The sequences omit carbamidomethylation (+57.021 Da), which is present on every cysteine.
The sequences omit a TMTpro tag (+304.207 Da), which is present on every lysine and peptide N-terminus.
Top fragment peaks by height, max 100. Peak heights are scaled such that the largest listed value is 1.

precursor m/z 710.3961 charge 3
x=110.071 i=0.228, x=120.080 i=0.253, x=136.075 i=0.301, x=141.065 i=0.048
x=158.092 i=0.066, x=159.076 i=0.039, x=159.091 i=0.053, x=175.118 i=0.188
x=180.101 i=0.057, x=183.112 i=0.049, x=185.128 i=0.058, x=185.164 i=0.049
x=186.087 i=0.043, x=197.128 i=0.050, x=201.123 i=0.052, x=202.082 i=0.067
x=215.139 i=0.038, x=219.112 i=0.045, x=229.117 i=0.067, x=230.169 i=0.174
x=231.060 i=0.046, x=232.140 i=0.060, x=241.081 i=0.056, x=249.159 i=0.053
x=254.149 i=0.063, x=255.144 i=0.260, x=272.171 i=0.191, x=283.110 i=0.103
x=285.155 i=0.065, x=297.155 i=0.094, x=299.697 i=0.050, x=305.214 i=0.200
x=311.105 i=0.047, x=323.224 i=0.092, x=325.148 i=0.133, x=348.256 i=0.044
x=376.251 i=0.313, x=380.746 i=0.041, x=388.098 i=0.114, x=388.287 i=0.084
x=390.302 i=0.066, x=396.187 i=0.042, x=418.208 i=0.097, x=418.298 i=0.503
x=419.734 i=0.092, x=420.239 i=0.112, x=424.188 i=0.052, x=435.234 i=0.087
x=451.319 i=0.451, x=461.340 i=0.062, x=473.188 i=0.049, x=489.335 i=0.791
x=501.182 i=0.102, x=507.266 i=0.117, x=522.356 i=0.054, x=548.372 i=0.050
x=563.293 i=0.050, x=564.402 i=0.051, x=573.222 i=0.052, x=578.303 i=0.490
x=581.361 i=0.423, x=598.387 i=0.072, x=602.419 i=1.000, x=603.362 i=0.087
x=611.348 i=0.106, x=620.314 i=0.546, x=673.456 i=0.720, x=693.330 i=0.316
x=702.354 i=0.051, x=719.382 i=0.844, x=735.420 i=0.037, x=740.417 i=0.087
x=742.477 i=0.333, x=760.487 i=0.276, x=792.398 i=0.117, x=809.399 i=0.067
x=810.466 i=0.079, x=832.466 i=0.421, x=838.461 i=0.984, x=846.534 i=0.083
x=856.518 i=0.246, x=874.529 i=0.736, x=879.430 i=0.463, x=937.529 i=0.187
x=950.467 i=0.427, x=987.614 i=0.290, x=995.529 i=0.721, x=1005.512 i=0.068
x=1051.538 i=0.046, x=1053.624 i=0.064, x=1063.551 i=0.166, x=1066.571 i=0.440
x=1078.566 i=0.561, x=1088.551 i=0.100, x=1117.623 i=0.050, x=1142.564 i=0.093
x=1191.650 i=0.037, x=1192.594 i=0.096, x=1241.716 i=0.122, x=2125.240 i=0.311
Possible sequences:
1) AIIASNIM(ox)YIVGQYPR (prob. 99%)
Mods: oxidation on M8 | Chemical formula: C91[13C]7H158N22[15N]2O26S | Theoretical neutral mass: 2128.1675 Da | Protein match: Exportin-1 (Xpo1, Q6P5F9) | Organism: Mus musculus | Measured neutral mass: 2128.166 Da
Interpreted peaks: 136.075 [imm Y], 141.065 [internal-AS-H2O], 158.092 [y(1)-NH3+], 159.076 [internal-AS], 175.118 [y(1)+], 185.128 [internal-IA], 186.087 [internal-GQ], 202.082 [internal-SN], 255.144 [y(2)-NH3+], 272.171 [y(2)+], 283.110 [internal-M(ox)Y-CO], 285.155 [internal-VGQ], 305.214 [tag ion], 311.105 [internal-M(ox)Y], 348.256 [a(1)+], 376.251 [b(1)+], 418.208 [y(3)-NH3+], 424.188 [internal-IM(ox)Y], 435.234 [y(3)+], 461.340 [a(2)+], 489.335 [b(2)+], 563.293 [y(4)+], 602.419 [b(3)+], 620.314 [y(5)+], 673.456 [b(4)+], 702.354 [y(6)-NH3+], 719.382 [y(6)+], 742.477 [b(5)-H2O+], 760.487 [b(5)+], 832.466 [y(7)+], 846.534 [a(6)+], 856.518 [b(6)-H2O+], 874.529 [b(6)+], 987.614 [b(7)+], 995.529 [y(8)+], 1078.566 [y(9)-CH4SO+], 1117.623 [b(8)-NH3+], 1142.564 [y(9)+], 1191.650 [y(10)-CH4SO+]
Probably mixed in: LYQEVEIASVDAFQGR [z=3] - 232.140 [y(2)+], 507.266 [y(4)+], 578.303 [y(5)+], 581.361 [b(2)+], 693.330 [y(6)+], 792.398 [y(7)+], 838.461 [b(4)+], 879.430 [y(8)+], 937.529 [b(5)+], 950.467 [y(9)+], 1063.551 [y(10)+], 1066.571 [b(6)+], 1192.594 [y(11)+]

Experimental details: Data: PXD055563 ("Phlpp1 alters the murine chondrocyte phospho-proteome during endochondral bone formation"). The biological source of the sample is Mus musculus. The sample: material: chondrocytes; extract: total protein (unenriched); fraction: 12. Protease: trypsin. Tandem mass spectra were obtained on Orbitrap Fusion Lumos.